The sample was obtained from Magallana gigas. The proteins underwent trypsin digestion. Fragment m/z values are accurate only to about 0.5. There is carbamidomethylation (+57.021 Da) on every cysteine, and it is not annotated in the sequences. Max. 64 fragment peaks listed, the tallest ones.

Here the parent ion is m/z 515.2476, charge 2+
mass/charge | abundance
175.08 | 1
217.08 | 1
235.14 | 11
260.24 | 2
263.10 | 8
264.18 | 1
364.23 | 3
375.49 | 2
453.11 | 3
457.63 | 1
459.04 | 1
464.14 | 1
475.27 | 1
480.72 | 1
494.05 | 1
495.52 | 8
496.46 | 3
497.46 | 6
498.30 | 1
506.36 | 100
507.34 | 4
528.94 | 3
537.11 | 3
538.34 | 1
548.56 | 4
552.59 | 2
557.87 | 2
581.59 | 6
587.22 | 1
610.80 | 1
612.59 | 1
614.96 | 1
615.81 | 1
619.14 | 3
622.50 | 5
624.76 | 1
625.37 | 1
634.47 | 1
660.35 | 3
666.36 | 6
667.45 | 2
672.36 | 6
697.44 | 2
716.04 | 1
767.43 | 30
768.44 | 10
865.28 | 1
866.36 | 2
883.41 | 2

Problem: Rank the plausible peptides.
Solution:
1) DFTENYLK, 0.99

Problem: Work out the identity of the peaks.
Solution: parent-H2O^2 506.36; y6 767.43; a2 235.14; y6 13C 768.44; b2 263.10; y5 666.36; b3 364.23; b7 883.41; y5 13C 667.45; b7-NH3 866.36